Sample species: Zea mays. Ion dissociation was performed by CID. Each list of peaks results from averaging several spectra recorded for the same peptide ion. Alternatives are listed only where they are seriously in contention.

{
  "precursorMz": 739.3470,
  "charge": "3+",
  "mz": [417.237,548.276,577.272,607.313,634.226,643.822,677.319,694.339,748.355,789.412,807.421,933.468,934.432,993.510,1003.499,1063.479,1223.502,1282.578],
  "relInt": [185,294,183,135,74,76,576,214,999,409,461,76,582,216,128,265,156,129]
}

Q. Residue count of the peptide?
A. The peptide has 18 residues.

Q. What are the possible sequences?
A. AVDHLASIWC(cam)EWAEMELR
Estimated confidence: 99%

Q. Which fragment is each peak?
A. 417.237 y3, 548.276 y4, 577.272 b10^2, 607.313 b6, 677.319 y5, 694.339 b7, 748.355 y6, 789.412 b8-H2O, 807.421 b8, 934.432 y7, 993.510 b9, 1063.479 y8, 1223.502 y9, 1282.578 b11